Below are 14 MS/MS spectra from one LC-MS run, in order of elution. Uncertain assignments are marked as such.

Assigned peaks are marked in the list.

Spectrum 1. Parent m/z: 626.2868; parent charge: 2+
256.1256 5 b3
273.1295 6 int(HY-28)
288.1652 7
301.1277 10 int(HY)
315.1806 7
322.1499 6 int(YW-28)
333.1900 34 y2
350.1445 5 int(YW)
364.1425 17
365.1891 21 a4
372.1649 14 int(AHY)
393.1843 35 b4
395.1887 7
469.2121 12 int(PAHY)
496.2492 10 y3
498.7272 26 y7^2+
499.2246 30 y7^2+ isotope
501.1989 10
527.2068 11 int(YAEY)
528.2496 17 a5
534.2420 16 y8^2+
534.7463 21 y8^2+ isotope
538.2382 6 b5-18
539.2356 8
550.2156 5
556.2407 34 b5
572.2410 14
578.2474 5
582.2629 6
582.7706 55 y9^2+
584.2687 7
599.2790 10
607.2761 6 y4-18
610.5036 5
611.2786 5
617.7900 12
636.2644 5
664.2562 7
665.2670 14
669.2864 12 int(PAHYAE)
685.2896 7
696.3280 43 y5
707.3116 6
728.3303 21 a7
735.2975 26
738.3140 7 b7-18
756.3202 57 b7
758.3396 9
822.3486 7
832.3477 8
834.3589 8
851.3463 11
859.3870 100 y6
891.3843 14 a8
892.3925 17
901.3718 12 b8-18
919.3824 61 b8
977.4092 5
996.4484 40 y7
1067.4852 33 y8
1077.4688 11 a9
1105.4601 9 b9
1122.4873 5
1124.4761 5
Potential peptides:
#1 SPAHYAEYWK (prob. 0.99)
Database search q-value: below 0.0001
Order taken from the database: A6-E7

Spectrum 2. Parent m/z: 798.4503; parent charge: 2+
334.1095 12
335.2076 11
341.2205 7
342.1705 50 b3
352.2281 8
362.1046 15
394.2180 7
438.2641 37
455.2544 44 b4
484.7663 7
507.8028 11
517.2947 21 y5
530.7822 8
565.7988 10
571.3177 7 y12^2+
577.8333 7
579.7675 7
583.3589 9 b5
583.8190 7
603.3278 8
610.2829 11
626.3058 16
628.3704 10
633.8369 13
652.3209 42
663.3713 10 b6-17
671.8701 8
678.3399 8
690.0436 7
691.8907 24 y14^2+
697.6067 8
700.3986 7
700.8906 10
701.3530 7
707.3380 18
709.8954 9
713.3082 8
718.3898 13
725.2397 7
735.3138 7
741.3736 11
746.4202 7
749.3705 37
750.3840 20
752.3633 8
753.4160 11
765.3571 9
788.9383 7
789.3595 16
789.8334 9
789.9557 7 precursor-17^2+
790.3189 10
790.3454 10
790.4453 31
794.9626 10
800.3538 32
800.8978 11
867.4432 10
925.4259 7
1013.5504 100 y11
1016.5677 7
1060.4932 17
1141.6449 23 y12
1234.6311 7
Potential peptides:
#1 NVQLKPGGTALEGIAK (prob. 0.90)
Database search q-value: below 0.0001
Order taken from the database: N1-V2, P6-L11, E12-K16

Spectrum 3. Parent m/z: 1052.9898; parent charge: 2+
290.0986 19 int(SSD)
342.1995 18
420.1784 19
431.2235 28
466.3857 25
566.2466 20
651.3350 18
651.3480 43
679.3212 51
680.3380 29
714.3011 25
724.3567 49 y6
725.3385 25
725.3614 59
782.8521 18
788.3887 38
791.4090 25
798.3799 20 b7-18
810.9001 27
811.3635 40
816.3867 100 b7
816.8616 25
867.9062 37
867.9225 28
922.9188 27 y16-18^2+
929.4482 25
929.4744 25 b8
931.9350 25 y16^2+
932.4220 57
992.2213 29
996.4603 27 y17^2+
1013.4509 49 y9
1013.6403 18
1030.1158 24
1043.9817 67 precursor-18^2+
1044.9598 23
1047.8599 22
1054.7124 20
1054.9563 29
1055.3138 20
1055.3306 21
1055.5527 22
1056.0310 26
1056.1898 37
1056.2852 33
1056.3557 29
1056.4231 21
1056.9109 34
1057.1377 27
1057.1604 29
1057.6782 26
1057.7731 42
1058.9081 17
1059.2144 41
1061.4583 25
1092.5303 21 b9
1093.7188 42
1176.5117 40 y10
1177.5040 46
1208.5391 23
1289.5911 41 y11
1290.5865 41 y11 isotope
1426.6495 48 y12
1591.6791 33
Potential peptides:
#1 LEELGHHIYSSDSSFEVR (prob. 0.90)
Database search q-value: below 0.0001
Order taken from the database: E3-H6, S10-D12, S13-R18

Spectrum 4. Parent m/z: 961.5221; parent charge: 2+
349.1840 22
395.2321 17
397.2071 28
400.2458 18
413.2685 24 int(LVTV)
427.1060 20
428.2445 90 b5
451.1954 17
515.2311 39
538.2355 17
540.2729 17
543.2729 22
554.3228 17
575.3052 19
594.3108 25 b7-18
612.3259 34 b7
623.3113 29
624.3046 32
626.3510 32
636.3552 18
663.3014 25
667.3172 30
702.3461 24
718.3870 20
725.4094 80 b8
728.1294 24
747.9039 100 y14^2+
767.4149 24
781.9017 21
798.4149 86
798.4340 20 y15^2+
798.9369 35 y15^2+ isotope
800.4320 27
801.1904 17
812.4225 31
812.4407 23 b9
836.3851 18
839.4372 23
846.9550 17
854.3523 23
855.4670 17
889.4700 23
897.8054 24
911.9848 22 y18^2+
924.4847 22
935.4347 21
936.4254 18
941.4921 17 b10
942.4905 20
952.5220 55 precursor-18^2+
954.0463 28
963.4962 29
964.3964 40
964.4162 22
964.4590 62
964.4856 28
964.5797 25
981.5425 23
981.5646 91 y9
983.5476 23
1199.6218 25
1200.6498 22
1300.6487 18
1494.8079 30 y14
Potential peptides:
#1 VGGLTPSLSEPHSTLVTVK (prob. 0.90)
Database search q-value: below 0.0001
Order taken from the database: G2-L4, P6-S7, P11-K19

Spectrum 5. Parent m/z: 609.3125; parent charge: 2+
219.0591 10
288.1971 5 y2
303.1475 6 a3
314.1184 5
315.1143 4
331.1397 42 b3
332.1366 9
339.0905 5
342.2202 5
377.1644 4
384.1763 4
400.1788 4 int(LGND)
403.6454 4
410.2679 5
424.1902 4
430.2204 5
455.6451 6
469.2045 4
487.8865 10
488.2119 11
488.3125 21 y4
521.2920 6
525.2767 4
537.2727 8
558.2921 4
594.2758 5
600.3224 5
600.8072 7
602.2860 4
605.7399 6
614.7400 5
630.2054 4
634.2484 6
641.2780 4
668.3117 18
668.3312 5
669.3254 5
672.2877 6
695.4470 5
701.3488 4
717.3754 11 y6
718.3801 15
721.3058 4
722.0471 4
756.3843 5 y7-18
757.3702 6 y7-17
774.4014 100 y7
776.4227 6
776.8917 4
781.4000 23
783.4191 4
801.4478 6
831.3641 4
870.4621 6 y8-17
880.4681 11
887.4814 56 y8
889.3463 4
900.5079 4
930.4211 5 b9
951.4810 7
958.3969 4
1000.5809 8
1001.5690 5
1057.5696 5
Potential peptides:
#1 C[+57.0215]GLLGNDSLLR (prob. 0.99)
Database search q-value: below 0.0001
Order taken from the database: C1-L3, N6-D7, S8-L9, L10-R11

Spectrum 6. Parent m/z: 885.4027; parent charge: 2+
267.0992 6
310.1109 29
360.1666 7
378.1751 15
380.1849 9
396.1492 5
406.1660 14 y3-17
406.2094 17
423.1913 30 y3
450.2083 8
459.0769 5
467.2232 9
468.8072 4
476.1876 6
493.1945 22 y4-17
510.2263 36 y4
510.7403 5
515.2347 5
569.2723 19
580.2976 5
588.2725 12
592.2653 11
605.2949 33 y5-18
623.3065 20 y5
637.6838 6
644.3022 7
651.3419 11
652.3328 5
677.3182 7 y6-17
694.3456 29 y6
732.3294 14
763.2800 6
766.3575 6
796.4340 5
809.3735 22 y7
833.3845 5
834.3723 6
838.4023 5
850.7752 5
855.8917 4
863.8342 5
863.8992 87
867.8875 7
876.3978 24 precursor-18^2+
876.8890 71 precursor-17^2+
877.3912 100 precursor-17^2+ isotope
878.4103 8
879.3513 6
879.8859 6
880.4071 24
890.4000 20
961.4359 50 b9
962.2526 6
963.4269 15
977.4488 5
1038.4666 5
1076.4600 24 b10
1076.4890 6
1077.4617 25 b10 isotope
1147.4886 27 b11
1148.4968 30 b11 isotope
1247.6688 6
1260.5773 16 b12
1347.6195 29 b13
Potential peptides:
#1 AVSEAC[+57.0215]TEIDAISM[+15.9949]EK (prob. 0.80)
#2 none of these (prob. 0.20)

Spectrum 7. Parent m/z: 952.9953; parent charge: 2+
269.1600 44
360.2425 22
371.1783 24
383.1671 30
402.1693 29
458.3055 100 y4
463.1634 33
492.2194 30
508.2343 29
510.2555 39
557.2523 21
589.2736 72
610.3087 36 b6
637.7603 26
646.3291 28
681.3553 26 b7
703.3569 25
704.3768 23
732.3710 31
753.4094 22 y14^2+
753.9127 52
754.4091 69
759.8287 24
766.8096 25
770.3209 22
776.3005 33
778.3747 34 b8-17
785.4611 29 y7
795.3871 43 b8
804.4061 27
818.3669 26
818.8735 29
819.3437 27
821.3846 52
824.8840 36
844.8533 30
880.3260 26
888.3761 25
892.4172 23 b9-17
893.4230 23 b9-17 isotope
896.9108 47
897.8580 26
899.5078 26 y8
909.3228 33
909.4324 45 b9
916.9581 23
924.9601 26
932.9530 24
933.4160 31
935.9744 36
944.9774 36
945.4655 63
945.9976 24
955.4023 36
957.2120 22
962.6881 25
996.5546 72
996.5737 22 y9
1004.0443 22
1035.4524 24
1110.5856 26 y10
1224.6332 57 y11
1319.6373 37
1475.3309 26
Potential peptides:
#1 GVNEPLANNPNPMVVIAR (prob. 0.90)
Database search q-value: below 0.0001
Order taken from the database: G1-E4, P5-L6, P12-V14, V15-R18

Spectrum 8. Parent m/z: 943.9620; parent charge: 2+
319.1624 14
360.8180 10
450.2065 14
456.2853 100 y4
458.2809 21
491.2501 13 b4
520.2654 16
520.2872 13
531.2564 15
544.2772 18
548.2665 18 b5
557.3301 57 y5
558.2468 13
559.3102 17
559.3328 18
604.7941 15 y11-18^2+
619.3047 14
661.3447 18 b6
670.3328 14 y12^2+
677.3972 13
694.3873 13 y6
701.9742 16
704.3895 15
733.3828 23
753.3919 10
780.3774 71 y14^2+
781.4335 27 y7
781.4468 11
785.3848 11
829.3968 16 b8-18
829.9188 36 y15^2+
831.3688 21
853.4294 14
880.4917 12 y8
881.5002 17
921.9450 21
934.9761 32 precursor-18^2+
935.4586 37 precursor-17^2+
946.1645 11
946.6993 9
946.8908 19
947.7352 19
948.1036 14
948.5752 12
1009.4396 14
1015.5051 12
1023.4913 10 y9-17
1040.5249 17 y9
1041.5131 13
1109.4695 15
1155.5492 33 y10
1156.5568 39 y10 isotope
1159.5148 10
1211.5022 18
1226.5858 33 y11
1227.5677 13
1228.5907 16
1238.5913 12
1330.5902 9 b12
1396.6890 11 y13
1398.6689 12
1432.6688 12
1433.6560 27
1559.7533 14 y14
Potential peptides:
#1 LDVYGIADC[+57.0215]VSHTPALR (prob. 0.99)
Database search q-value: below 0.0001
Order taken from the database: L1-D2, P14-R17

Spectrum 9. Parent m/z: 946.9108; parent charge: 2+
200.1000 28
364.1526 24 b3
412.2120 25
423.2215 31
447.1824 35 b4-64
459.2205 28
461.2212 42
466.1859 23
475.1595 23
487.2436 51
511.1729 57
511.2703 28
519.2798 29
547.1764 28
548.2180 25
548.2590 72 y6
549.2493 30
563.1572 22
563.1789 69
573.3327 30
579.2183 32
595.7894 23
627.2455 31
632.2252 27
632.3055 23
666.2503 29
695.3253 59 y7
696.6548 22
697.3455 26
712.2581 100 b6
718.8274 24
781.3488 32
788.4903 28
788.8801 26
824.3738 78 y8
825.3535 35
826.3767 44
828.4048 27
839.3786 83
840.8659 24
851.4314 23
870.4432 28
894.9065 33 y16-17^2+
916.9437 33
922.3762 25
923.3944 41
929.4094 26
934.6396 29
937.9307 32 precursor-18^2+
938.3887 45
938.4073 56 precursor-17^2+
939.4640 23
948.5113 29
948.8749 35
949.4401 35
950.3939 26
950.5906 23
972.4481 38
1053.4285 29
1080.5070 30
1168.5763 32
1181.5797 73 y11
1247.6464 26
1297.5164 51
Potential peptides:
#1 SEFM[+15.9949]SNPIFEFSGADAK (prob. 0.90)
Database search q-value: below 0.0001
Order taken from the database: S1-F3, M4-N6, P7-F9, S12-K17

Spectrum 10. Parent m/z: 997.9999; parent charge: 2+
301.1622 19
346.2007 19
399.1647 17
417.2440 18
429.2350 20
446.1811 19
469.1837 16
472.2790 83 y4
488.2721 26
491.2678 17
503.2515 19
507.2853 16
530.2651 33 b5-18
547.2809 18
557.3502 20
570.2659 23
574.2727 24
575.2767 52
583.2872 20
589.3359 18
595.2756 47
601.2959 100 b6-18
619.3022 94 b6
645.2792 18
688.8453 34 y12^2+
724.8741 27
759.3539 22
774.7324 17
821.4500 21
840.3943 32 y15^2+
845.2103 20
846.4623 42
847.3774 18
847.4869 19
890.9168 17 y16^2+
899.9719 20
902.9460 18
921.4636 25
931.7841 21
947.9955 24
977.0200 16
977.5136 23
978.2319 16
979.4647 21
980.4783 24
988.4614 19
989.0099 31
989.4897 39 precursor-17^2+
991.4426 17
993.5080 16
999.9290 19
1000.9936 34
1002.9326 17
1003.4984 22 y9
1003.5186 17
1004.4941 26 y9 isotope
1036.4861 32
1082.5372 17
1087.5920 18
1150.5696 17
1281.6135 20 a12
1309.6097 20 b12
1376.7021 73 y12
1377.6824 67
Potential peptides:
#1 TLTTMAPYLSTEDVPLSR (prob. 0.60)
#2 none of these (prob. 0.40)

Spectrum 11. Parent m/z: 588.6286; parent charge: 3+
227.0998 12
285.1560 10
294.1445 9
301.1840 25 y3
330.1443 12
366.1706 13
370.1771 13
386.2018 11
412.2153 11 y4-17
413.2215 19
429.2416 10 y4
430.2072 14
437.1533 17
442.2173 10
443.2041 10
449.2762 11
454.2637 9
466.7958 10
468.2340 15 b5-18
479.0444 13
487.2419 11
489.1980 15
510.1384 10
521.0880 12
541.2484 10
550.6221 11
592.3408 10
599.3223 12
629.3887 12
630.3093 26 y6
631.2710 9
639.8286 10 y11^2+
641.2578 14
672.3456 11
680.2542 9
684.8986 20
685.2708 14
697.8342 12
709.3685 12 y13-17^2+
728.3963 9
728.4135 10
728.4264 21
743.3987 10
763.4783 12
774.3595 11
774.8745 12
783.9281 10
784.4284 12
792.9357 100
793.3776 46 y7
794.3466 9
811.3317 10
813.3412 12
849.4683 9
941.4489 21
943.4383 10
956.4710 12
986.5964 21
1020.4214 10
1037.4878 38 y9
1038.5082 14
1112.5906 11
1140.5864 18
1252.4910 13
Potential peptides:
#1 DITGVQLPFYNSQGPK (prob. 0.90)
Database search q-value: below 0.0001
Order taken from the database: D1-V5, Q6-L7, P8-F9, N11-S12, G14-K16

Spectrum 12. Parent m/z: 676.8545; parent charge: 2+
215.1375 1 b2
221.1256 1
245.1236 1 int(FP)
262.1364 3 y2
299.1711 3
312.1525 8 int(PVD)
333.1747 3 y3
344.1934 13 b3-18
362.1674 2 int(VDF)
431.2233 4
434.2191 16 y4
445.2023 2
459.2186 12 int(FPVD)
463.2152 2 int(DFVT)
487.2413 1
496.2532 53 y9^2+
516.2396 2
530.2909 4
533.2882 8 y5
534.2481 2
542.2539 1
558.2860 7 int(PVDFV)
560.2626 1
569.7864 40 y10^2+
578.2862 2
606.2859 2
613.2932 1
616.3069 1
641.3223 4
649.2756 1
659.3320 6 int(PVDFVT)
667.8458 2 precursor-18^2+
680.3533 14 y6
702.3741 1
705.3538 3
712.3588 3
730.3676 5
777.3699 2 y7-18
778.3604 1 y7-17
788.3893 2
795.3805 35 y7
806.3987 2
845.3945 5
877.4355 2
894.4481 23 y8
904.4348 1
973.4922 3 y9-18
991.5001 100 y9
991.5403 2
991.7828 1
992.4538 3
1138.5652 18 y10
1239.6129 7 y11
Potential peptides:
#1 ITFPVDFVTADK (prob. 0.99)
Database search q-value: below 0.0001
Order taken from the database: D11-K12

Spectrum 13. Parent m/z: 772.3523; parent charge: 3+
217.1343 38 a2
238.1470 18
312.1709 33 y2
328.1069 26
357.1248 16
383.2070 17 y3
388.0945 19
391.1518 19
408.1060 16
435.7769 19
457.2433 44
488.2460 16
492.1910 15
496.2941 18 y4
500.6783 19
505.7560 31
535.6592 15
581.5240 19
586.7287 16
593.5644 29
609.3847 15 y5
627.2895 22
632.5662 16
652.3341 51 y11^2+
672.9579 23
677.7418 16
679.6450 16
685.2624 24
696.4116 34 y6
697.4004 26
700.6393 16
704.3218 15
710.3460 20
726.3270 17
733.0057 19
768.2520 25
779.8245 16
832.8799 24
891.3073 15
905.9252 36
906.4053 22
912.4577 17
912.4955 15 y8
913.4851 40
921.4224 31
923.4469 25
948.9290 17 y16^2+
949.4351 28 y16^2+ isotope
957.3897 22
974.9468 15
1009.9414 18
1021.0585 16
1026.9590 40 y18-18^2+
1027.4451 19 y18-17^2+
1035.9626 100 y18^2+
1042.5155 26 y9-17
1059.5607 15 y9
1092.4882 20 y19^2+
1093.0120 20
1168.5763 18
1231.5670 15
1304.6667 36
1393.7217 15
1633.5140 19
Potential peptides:
#1 MLSSSFEDDPFFSESILAHR (prob. 0.90)
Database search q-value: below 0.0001
Order taken from the database: S5-D9, P10-F11, S13-E14, H19-R20

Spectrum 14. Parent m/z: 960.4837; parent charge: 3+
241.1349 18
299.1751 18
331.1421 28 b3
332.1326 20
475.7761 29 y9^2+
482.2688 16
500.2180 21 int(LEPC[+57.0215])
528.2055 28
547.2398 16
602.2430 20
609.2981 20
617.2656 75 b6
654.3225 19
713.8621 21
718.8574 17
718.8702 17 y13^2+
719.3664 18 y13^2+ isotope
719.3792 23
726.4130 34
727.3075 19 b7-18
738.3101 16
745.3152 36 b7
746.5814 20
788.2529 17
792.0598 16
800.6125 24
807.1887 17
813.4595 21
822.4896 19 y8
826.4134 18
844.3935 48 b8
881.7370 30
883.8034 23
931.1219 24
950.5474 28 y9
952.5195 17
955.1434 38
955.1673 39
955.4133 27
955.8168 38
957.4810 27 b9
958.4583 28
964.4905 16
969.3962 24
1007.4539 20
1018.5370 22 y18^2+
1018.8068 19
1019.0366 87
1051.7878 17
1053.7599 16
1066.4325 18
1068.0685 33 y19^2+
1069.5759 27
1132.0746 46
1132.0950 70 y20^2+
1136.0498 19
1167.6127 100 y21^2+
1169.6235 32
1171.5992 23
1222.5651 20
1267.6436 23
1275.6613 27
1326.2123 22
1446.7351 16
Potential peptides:
#1 AC[+57.0215]VNTAQVLPFLEPC[+57.0215]TQQVLGAHIGR (prob. 0.90)
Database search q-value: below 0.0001
Order taken from the database: A1-V3, N4-T5, P10-E13, P14-Q17, V19-R26

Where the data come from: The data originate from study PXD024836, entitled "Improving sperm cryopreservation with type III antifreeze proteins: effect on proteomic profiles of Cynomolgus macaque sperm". Conditions of this sample: organism: Macaca fascicularis; material: sperm. For digestion, trypsin was used. These spectra were measured on timsTOF Pro.